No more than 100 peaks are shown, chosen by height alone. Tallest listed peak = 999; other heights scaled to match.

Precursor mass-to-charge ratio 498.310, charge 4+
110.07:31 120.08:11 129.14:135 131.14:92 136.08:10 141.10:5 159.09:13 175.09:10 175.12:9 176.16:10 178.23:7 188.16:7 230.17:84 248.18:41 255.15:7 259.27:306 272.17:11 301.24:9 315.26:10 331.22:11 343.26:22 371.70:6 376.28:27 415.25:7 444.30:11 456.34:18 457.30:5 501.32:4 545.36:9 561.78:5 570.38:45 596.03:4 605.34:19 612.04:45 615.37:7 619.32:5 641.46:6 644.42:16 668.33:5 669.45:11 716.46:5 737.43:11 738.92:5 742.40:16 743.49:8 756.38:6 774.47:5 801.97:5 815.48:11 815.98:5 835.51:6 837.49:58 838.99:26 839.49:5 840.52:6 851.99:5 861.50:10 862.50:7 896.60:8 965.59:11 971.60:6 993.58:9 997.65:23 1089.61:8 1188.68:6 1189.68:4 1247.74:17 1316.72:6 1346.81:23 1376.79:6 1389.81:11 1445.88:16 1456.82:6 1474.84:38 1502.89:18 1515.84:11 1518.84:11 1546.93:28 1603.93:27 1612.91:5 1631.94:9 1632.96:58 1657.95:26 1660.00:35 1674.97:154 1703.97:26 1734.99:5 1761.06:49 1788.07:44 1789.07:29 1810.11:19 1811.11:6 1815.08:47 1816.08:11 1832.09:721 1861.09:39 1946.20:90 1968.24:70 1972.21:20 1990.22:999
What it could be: {"[TMT6plex]-TITVVVETYK[TMT6plex]K[TMT6plex] + a sodium ion in place of a proton (+21.982 Da) (site open)": "tentative"}
Fragment ions: 129.14 reporter, 131.14 reporter, 136.08 imm. Y, 230.17 intact tag, 331.22 b(1), 376.28 y(1), 444.30 b(2), 545.36 b(3), 615.37 y(6)-H2O(2+), 644.42 b(4), 743.49 b(5), 896.60 y(3), 965.59 a(7), 993.58 b(7), 997.65 y(4), 1247.74 y(6), 1346.81 y(7), 1445.88 y(8), 1546.93 y(9), 1660.00 y(10), 1990.22 parent

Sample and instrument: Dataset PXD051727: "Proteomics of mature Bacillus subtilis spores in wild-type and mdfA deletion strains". Organism: Bacillus subtilis PY79. Recorded for this sample: strain: PY79; material: mature spores; extract: high pH reversed-phase peptide fraction; fraction: 7. Protease used: trypsin. The instrument used was Orbitrap Fusion.